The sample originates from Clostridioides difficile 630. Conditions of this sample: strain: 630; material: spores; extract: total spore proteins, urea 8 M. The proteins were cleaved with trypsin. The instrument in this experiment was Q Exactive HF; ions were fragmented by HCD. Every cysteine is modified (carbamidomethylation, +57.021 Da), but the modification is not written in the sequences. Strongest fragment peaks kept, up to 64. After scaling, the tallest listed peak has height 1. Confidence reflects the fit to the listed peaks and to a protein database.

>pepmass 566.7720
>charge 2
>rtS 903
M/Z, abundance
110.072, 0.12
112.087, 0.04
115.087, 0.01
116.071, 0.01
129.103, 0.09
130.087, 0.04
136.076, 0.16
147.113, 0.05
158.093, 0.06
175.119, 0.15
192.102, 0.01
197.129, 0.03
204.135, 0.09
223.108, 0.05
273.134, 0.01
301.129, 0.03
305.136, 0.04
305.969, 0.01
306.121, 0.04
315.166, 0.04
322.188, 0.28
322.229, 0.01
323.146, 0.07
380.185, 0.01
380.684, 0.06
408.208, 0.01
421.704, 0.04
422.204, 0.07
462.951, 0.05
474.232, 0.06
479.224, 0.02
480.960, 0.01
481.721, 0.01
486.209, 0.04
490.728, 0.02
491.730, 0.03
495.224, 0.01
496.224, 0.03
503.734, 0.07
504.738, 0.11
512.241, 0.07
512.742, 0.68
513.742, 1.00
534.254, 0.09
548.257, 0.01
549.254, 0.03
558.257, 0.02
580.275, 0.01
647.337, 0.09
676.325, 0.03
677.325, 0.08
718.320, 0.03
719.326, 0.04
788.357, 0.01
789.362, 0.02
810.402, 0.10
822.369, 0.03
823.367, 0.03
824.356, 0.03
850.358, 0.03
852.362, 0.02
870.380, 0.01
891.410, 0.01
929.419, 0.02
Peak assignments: 147.113 y(1) +K | 204.135 y(2) +G | 534.254 y(5) +SNE | 647.337 y(6) +I | 810.402 y(7) +Y | 474.232 y(8)^2+ +H | 323.146 b(3) +ANH | 486.209 b(4) +Y | 929.419 b(8) | 129.103 y(1)-H2O | 130.087 y(1)-NH3 | 315.166 y(3)-H2O | 305.136 b(3)-H2O | 306.121 b(3)-NH3 | 158.093 a(2) | 558.257 parent-NH3^2+ | 110.072 H immonium | 136.076 Y immonium
Call: ANHYISNEGK [99%]
Modifications: none
Monoisotopic mass: 1131.5309 Da
Precursor mass error: -1.3 ppm
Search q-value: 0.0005
Protein match: Transcriptional regulator, HTH (CD630_10230, Q18AM4)
Species: Clostridioides difficile